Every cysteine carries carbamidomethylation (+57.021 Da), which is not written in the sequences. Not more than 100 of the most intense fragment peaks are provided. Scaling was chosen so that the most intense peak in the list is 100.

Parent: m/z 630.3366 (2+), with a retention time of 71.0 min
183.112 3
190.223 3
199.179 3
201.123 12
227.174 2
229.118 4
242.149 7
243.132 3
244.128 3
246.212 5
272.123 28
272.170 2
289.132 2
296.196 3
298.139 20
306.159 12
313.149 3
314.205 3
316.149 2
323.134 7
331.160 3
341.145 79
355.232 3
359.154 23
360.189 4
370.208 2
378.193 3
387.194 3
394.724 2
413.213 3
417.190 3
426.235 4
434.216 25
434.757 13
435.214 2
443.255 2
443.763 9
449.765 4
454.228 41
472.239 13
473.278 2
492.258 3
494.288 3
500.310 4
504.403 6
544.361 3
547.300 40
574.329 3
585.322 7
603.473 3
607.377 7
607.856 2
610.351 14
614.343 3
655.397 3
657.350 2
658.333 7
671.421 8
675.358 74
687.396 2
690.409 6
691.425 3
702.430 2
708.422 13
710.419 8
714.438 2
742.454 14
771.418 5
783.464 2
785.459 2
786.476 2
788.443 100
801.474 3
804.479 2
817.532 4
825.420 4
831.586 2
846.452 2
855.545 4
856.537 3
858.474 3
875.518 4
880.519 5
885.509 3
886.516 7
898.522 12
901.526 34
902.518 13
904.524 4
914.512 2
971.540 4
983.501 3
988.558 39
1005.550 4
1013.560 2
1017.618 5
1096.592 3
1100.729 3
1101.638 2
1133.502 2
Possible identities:
#1 [Carbamyl]-DLSLLQIQMR, high
Share of listed intensity explained: 65%
Neutral mass: 1258.659 Da
Order not shown by the fragments: M9-R10
Fragment matches: [(183.11, "int LS-H2O"), (199.18, "int LL-CO"), (201.12, "int LS"), (227.17, "int LL"), (242.15, "int LQ"), (244.13, "a2"), (272.12, "b2"), (289.13, "y2-NH3"), (296.20, "int LSL-H2O"), (306.16, "y2"), (314.21, "int LSL"), (331.16, "a3"), (341.15, "b3-H2O"), (355.23, "int LLQ"), (359.15, "b3"), (370.21, "int QIQ"), (394.72, "y6++"), (417.19, "y3-NH3"), (434.22, "y3"), (454.23, "b4-H2O"), (472.24, "b4"), (547.30, "y4"), (585.32, "b5"), (658.33, "y5-NH3"), (675.36, "y5"), (771.42, "y6-NH3"), (788.44, "y6"), (901.53, "y7"), (971.54, "y8-NH3"), (988.56, "y8"), (1101.64, "y9")]

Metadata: Origin (species): Homo sapiens. Experimental condition: strain: BT-474; material: cultured breast cancer cells; extract: full proteome, hydrophilic strong anion exchange fractionation; fraction: 5. Enzyme used for proteolysis: trypsin. Dissociation method: HCD.